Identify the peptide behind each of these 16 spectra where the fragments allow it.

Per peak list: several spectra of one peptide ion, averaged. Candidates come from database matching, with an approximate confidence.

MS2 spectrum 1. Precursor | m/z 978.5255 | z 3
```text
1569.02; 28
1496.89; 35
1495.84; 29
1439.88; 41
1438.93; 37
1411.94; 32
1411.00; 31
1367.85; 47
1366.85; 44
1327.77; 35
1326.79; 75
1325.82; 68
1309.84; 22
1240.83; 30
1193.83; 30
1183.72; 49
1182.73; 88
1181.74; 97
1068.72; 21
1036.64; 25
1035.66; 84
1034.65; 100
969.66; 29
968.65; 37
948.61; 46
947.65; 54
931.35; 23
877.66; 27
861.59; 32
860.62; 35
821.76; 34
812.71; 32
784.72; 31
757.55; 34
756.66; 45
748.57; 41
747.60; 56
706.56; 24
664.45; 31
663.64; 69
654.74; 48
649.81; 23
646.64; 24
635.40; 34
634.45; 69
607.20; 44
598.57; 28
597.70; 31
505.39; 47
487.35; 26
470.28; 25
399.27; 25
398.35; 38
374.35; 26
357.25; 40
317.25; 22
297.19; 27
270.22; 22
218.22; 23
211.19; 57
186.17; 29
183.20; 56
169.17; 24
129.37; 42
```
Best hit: LPLYLRPDVNSGIEGQFSSLIESTVAK
Confidence in the match: near certain, 99%
Fragment ions:
  183.20 a2
  211.19 b2
  218.22 y2
  317.25 y3
  374.35 y7++
  487.35 b4
  505.39 y5
  634.45 y6
  635.40 y6 13C
  663.64 b12++
  747.60 y7
  756.66 b6
  784.72 b14++
  860.62 y8
  947.65 y9
  968.65 b8
  969.66 b8 13C
  1034.65 y10
  1035.66 y10 13C
  1181.74 y11 or b10
  1309.84 y12
  1325.82 b12
  1366.85 y13
  1411.00 y26++
  1438.93 b13
  1439.88 b13 13C
  1495.84 y14

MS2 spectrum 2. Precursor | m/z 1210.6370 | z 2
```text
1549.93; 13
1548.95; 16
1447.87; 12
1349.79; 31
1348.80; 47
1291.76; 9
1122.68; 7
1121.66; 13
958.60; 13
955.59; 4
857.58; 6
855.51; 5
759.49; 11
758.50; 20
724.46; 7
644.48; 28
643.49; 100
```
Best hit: LSTNQNTLTVGGLYTVDPQTAVK
Confidence in the match: very likely, 90%
Fragment ions:
  643.49 y6
  644.48 y6 13C
  724.46 y14++
  758.50 y7
  759.49 b7
  855.51 b8-NH3
  857.58 y8
  955.59 b9-H2O
  958.60 y9
  1121.66 y10
  1122.68 y10 13C
  1291.76 y12
  1348.80 y13
  1349.79 y13 13C
  1447.87 y14
  1548.95 y15
  1549.93 y15 13C

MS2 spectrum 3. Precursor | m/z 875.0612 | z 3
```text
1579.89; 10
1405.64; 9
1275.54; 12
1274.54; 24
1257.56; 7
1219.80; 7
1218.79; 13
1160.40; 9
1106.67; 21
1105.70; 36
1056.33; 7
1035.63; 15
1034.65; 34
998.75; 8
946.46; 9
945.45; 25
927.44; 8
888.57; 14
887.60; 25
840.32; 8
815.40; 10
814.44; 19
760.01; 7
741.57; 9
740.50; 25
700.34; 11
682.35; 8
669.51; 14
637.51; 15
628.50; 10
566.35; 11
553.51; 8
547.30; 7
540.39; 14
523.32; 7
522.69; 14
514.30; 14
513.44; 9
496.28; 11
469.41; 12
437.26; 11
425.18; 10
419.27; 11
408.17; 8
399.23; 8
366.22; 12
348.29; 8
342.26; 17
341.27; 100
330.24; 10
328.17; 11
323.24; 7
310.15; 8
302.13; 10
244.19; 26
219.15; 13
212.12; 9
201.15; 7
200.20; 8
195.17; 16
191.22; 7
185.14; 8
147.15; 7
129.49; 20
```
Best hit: NPDDADADMVDDMLAFFAEAKPPK
Confidence in the match: near certain, 99%
Fragment ions:
  147.15 y1
  195.17 b2-NH3
  212.12 b2
  244.19 y2
  310.15 b3-NH3
  323.24 y3-H2O
  341.27 y3
  425.18 b4-NH3
  469.41 y4
  496.28 b5-NH3
  540.39 y5
  553.51 y10++
  669.51 y6
  682.35 b7-NH3
  740.50 y7
  741.57 y7 13C
  760.01 b14++
  814.44 b8
  815.40 b8 13C
  840.32 y15++
  887.60 y8
  888.57 y8 13C
  927.44 b9-H2O
  945.45 b9
  946.46 b9 13C
  998.75 y18++
  1034.65 y9
  1035.63 y9 13C
  1056.33 y19++
  1105.70 y10
  1106.67 y10 13C
  1218.79 y11
  1219.80 y11 13C
  1257.56 b12-NH3
  1274.54 b12
  1275.54 b12 13C
  1405.64 b13
  1579.89 y14

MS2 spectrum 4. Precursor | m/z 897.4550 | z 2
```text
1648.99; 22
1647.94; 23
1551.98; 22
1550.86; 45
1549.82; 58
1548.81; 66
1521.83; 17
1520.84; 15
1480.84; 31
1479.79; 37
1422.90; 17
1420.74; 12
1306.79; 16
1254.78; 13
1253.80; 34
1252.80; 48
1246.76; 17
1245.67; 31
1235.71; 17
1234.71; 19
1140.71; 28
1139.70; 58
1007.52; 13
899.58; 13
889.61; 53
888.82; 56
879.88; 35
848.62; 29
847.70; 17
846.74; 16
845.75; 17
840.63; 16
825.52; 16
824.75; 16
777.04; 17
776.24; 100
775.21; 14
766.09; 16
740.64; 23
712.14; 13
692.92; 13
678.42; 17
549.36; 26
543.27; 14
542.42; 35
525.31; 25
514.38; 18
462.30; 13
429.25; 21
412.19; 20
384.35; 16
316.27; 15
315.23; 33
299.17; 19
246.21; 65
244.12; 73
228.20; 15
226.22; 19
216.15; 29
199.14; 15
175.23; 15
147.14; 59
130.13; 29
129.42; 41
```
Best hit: NEAGGIIGTRFESSEVK
Confidence in the match: near certain, 99%
Fragment ions:
  130.13 y1-NH3
  147.14 y1
  216.15 a2
  226.22 b2-H2O
  228.20 y2-H2O
  244.12 b2
  246.21 y2
  315.23 b3
  412.19 b5-NH3
  429.25 b5
  462.30 y4
  514.38 a6
  525.31 b6-NH3
  549.36 y5
  678.42 y6
  712.14 y13++
  740.64 y14++
  776.24 y15++
  825.52 y7
  840.63 y16++
  888.82 precursor-H2O++
  1139.70 y10
  1140.71 y10 13C
  1234.71 y11-H2O
  1245.67 b12
  1246.76 b12 13C
  1252.80 y11
  1253.80 y11 13C
  1422.90 y13
  1479.79 y14
  1480.84 y14 13C
  1548.81 b15
  1549.82 b15 13C
  1550.86 y15
  1551.98 y15 13C
  1647.94 b16
  1648.99 b16 13C

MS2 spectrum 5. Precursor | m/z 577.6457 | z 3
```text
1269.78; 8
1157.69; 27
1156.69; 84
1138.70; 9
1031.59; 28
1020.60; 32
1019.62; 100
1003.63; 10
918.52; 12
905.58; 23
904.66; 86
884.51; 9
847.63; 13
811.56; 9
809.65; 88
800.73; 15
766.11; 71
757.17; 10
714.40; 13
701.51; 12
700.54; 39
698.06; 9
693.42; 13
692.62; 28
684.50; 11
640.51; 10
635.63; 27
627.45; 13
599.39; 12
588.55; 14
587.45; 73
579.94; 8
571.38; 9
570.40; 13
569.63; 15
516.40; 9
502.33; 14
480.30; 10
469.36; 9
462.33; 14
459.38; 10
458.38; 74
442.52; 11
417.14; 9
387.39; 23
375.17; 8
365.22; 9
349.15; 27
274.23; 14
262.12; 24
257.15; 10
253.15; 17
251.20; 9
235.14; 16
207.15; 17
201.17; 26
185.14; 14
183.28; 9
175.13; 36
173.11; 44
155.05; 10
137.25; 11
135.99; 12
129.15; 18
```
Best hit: LSFNIHDGFLEAIVR
Confidence in the match: near certain, 99%
Fragment ions:
  173.11 a2
  175.13 y1
  183.28 b2-H2O
  201.17 b2
  274.23 y2
  387.39 y3
  458.38 y4
  459.38 y4 13C
  462.33 b4
  516.40 b9++
  587.45 y5
  588.55 y5 13C
  635.63 y11++
  684.50 a6
  692.62 y12++
  700.54 y6
  701.51 y6 13C
  757.17 y13-H2O++
  766.11 y13++
  809.65 y14++
  847.63 y7
  884.51 b8
  904.66 y8
  905.58 y8 13C
  1019.62 y9
  1020.60 y9 13C
  1031.59 b9
  1138.70 y10-H2O
  1156.69 y10
  1157.69 y10 13C
  1269.78 y11

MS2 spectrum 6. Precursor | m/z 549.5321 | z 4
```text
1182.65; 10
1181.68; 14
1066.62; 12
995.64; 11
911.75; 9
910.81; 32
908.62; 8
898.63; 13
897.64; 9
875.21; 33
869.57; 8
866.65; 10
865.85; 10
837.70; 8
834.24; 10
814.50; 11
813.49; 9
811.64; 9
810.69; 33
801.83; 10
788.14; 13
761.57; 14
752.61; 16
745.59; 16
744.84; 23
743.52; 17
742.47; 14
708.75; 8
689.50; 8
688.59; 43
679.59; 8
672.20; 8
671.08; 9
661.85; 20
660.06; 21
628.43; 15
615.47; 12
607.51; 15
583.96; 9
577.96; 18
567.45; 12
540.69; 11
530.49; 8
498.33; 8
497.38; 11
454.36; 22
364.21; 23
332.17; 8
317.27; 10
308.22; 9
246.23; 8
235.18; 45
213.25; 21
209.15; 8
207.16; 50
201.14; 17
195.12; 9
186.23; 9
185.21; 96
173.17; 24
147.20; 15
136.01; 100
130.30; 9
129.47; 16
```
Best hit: LVYAEMLGHDASFGHIHAVK
Confidence in the match: near certain, 99%
Fragment ions:
  136.01 imm. Y
  147.20 y1
  185.21 a2
  195.12 b2-H2O
  213.25 b2
  246.23 y2
  317.27 y3
  454.36 y4
  567.45 y5
  583.96 y16+++
  607.51 y17+++
  660.06 y12++
  661.85 y18+++
  688.59 y13++
  743.52 y7-H2O
  744.84 y14++
  761.57 y7
  810.69 y15++
  875.21 y16++
  908.62 y8
  910.81 y17++
  995.64 y9
  1066.62 y10
  1181.68 y11
  1182.65 y11 13C

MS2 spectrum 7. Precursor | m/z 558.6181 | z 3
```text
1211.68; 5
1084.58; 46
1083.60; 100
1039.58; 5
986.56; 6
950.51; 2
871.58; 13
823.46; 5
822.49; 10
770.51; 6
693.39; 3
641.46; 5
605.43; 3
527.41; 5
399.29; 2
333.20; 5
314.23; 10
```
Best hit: LWYKPDTMFFTPK
Confidence in the match: very likely, 90%
Fragment ions:
  770.51 y6
  871.58 y7
  986.56 y8
  1083.60 y9
  1084.58 y9 13C
  1211.68 y10

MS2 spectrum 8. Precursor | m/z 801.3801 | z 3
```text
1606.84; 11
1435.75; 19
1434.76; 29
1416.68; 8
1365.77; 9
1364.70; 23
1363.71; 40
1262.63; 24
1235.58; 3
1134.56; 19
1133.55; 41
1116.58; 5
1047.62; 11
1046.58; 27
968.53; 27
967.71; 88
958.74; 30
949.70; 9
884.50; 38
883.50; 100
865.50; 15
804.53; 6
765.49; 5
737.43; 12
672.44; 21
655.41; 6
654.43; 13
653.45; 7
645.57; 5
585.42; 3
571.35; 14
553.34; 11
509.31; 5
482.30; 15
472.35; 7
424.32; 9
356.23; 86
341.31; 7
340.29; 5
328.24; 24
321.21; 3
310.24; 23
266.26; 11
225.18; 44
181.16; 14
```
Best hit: LQNLPTETAATESYPDYHSHK
Confidence in the match: very likely, 90%
Fragment ions:
  225.18 b2-NH3
  266.26 y2-H2O
  328.24 a3
  356.23 b3
  645.57 y17+++
  653.45 y5-H2O
  654.43 y5-NH3
  655.41 y5-NH3 13C
  865.50 y7-H2O
  883.50 y7
  884.50 y7 13C
  958.74 y17-H2O++
  967.71 y17++
  1046.58 y8
  1047.62 y8 13C
  1116.58 y9-NH3
  1133.55 y9
  1134.56 y9 13C
  1262.63 y10
  1363.71 y11
  1364.70 y11 13C
  1416.68 y12-H2O
  1434.76 y12
  1435.75 y12 13C
  1606.84 y14

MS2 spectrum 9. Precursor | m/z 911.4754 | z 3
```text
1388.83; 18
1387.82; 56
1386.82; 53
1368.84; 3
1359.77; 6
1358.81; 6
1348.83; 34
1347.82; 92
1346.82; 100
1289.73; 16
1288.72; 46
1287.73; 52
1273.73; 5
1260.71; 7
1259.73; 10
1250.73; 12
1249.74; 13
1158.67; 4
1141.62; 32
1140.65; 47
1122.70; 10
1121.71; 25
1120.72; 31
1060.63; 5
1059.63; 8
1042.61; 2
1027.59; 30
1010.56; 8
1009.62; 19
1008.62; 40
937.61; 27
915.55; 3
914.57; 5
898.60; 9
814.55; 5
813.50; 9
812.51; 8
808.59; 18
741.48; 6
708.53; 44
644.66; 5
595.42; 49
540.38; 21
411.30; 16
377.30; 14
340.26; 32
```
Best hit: LDVAGFHASELFVPEIAEVLFAAMR
Confidence in the match: very likely, 90%
Fragment ions:
  377.30 y3
  595.42 y5
  644.66 b12++
  708.53 y6
  898.60 b9
  1027.59 b10
  1120.72 y10
  1121.71 y10 13C
  1140.65 b11
  1141.62 b11 13C
  1158.67 y21-H2O++
  1249.74 y11
  1250.73 y11 13C
  1259.73 a12
  1287.73 b12
  1288.72 b12 13C
  1346.82 y12
  1347.82 y12 13C
  1358.81 a13
  1368.84 b13-H2O
  1386.82 b13
  1387.82 b13 13C

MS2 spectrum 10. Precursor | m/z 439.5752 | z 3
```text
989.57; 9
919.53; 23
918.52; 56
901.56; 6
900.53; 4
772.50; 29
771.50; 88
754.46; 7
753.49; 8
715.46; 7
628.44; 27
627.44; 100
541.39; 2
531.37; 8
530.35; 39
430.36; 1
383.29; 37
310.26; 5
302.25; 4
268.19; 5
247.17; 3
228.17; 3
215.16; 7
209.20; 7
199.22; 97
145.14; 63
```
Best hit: LITAFGSPFAHR
Confidence in the match: near certain, 99%
Fragment ions:
  199.22 a2
  209.20 b2-H2O
  302.25 b6++
  310.26 b3-H2O
  383.29 y3
  530.35 y4
  531.37 y4 13C
  627.44 y5
  628.44 y5 13C
  753.49 y7-H2O
  771.50 y7
  772.50 y7 13C
  900.53 y8-H2O
  901.56 y8-NH3
  918.52 y8
  919.53 y8 13C
  989.57 y9

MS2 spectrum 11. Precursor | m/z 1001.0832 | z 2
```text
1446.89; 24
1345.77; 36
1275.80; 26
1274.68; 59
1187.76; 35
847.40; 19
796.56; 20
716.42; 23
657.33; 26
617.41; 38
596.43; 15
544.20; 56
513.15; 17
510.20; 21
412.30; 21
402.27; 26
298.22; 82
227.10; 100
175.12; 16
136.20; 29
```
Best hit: LLAVGTTASLIGTSVTNAALK
Confidence in the match: very likely, 90%
Fragment ions:
  227.10 b2
  298.22 b3
  402.27 y4
  617.41 y6
  716.42 y7
  796.56 b9-H2O
  1187.76 y12
  1274.68 y13
  1275.80 y13 13C
  1345.77 y14
  1446.89 y15

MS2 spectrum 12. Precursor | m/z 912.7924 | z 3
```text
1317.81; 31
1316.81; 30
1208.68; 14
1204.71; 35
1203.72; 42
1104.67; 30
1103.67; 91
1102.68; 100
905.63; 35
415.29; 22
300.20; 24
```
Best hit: LWDEAQADAGYTVLTPTPHLDLGPR
Confidence in the match: very likely, 90%
Fragment ions:
  300.20 b2
  415.29 b3
  1102.68 y10
  1203.72 y11
  1316.81 y12
  1317.81 y12 13C

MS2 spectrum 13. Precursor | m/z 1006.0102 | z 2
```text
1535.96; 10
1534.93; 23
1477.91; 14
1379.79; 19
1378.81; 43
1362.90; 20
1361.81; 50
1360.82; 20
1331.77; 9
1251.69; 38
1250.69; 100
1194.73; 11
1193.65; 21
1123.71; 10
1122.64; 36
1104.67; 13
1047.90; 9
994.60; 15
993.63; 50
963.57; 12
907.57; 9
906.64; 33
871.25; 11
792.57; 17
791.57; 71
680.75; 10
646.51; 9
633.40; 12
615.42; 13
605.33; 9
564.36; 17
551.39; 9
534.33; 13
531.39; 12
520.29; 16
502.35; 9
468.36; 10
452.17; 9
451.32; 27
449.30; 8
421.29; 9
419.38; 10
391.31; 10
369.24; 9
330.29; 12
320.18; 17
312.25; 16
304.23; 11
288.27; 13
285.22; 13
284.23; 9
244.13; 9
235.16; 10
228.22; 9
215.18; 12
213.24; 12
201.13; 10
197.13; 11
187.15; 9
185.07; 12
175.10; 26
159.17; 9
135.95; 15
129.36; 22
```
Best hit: LTDFGVQGAESN[+0.9840]NILYLR
Confidence in the match: likely, 80%
Not ruled out: LTDFGVQGAESNN[+0.9840]ILYLR (long shot, 20%)
The fragments leave the site open.
Fragment ions (first sequence):
  175.10 y1
  187.15 a2
  197.13 b2-H2O
  215.18 b2
  288.27 y2
  312.25 b3-H2O
  330.29 b3
  449.30 a4
  451.32 y3
  452.17 y3 13C
  534.33 b5
  564.36 y4
  605.33 a6
  615.42 b6-H2O
  633.40 b6
  791.57 y6
  792.57 y6 13C
  906.64 y7
  907.57 y7 13C
  993.63 y8
  994.60 y8 13C
  1104.67 y9-H2O
  1122.64 y9
  1123.71 y9 13C
  1193.65 y10
  1194.73 y10 13C
  1250.69 y11
  1251.69 y11 13C
  1378.81 y12
  1379.79 y12 13C
  1477.91 y13
  1534.93 y14
  1535.96 y14 13C

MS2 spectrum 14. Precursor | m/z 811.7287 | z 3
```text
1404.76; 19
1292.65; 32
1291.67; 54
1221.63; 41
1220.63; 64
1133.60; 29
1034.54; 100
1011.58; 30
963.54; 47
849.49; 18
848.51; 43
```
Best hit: QMVQEGALTALASVADSSQDHFK
Confidence in the match: very likely, 90%
Fragment ions:
  848.51 y7
  849.49 y7 13C
  963.54 y8
  1011.58 b10-H2O
  1034.54 y9
  1133.60 y10
  1220.63 y11
  1221.63 y11 13C
  1291.67 y12
  1292.65 y12 13C
  1404.76 y13

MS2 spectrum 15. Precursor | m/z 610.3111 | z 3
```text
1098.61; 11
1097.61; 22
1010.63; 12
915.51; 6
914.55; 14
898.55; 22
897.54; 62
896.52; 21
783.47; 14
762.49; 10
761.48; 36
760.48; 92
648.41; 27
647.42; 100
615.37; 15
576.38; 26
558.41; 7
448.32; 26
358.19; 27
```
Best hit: QFVEEVSLHLAQGESR
Confidence in the match: very likely, 90%
Fragment ions:
  358.19 b3-NH3
  448.32 y4
  558.41 y5-H2O
  576.38 y5
  615.37 b5-H2O
  647.42 y6
  648.41 y6 13C
  760.48 y7
  761.48 y7 13C
  897.54 y8
  898.55 y8 13C
  914.55 b8-H2O
  1010.63 y9
  1097.61 y10
  1098.61 y10 13C

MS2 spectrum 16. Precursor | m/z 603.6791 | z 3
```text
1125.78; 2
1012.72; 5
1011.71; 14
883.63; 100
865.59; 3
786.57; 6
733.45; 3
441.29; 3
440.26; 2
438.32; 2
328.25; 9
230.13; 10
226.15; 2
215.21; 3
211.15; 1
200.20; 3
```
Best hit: NDQVDLLKPNATVILR
Confidence in the match: very likely, 90%
Fragment ions:
  230.13 b2
  440.26 b4-NH3
  786.57 y7
  865.59 y8-H2O
  883.63 y8
  1011.71 y9
  1012.72 y9 13C

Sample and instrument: The sample material stems from Zea mays. Peptide fragmentation: HCD. The fragment scans are low resolution (about ±0.5 m/z).